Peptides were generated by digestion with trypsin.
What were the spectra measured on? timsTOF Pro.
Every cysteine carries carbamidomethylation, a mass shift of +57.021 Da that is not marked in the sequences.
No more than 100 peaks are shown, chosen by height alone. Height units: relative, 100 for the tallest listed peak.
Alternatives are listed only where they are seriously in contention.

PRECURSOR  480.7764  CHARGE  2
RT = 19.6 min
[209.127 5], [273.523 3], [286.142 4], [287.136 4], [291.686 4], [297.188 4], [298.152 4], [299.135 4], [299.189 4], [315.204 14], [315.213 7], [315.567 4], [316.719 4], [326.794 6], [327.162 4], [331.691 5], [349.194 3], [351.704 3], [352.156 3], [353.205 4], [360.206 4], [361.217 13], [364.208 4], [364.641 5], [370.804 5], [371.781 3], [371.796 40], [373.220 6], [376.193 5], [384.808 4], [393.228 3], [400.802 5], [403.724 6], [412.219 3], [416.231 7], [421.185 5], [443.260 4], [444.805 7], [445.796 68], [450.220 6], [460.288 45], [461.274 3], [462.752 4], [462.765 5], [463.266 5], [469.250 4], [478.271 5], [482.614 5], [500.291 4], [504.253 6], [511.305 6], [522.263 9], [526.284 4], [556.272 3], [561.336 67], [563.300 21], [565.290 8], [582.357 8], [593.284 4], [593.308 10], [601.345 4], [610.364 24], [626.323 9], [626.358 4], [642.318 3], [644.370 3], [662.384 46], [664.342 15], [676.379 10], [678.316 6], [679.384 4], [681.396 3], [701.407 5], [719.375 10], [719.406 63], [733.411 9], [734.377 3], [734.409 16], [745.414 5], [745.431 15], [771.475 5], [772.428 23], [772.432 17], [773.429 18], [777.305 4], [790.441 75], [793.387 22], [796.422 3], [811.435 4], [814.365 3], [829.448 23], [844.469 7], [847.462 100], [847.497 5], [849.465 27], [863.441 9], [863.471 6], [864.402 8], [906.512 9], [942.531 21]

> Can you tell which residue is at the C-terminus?
It is arginine (R).

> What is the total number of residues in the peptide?
Length: 10 residues.

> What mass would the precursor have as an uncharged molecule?
The neutral mass is 959.538 Da, from (m/z − 1.00728) × 2.

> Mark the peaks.
361.217 = y3 +SVR | 460.288 = y4 +V | 561.336 = y5 +T | 662.384 = y6 +T | 331.691 = y6++ | 719.406 = y7 +G | 360.206 = y7++ | 790.441 = y8 +A | 847.462 = y9 +G | 443.260 = y4-NH3 | 644.370 = y6-H2O | 772.432 = y8-H2O | 829.448 = y9-H2O | 287.136 = internal-GAGT

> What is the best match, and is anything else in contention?
LGAGTTVSVR, confident, 99%

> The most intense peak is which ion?
Ion: y9. m/z: 847.462. Corresponds to the last 9 residues (GAGTTVSVR), charge 1+.